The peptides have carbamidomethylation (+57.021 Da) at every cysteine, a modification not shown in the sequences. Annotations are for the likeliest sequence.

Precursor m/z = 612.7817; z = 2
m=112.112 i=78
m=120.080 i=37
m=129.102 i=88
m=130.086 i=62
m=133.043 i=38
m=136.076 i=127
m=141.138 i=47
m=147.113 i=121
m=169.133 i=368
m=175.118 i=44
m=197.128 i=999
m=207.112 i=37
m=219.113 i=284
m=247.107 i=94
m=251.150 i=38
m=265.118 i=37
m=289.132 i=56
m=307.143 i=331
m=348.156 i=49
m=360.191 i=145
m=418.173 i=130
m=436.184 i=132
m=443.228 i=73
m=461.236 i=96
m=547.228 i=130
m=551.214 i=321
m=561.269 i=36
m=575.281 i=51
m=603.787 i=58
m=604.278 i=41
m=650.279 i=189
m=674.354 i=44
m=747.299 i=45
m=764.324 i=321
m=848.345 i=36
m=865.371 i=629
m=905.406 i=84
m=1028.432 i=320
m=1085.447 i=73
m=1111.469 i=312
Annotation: a1 (112.11); y1-H2O (129.10); y1-NH3 (130.09); imm(C(cam)) (133.04); imm(Y) (136.08); y1 (147.11); a2 (169.13); b2 (197.13); int. YT-H2O (247.11); int. YT (265.12); y2-H2O (289.13); y2 (307.14); b3 (360.19); y3-H2O (418.17); y3 (436.18); b4-H2O (443.23); b4 (461.24); y4 (551.21); b5 (575.28); y5 (650.28); b6 (674.35); y6-NH3 (747.30); y6 (764.32); y7-NH3 (848.35); y7 (865.37); y8 (1028.43); y9 (1085.45)
Candidate sequences: {"(+26)-IGYTNVDECK": 0.90}
Modifications: an acetaldehyde adduct on the N-terminus
Mass error: -0.3 ppm
Share of listed intensity explained: 81%
Bond coverage: 9 of 9
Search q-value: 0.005
Order not fixed by the main ion series: none

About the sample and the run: Spectra were recorded on Orbitrap Fusion ETD using HCD fragmentation. The sample consists of synthetic peptides.